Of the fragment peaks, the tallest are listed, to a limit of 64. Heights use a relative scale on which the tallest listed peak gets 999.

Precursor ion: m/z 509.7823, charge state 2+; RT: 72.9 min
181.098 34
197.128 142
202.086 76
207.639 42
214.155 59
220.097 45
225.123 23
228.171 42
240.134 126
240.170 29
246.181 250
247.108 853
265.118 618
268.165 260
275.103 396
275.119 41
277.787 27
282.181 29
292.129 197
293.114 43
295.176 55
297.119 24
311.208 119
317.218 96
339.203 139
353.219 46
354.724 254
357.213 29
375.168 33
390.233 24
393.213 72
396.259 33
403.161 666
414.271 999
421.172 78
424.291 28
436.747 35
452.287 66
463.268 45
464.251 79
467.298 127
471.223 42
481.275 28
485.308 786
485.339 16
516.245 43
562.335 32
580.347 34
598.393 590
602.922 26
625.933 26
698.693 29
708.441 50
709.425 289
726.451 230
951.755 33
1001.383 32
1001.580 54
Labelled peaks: y2 +VK at 246.181; y3 +A at 317.218; y4 +P at 414.271; y4^2 at 207.639; y5 +A at 485.308; y6 +I at 598.393; y7 +Q at 726.451; b2 +EY at 293.114; b3 +Q at 421.172; y2-18 at 228.171; y4-18 at 396.259; y7-17 at 709.425; y8-17^2 at 436.747; b2-18 at 275.103; b3-18 at 403.161; b4-18 at 516.245; a2 at 265.118; int(APA) at 240.134; int(PAV) at 268.165; int(IAP) at 282.181; int(YQ) at 292.129; int(APAV) at 339.203; int(IAPA) at 353.219
Possible peptides:
- EYQIAPAVK | 0.99
Molecular formula: C47H75N11O14; Mass error: +0.5 ppm; Backbone bonds with an ion: 6 of 8; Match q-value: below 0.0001; Observed mass: 1017.550 Da

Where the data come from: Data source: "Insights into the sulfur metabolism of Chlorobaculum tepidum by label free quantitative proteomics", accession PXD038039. This sample is of Chlorobaculum tepidum TLS origin. Sample conditions: material: whole cell lysate; time: 20 hours post incubation. Proteolysis was carried out with trypsin. The spectra were recorded with HCD fragmentation.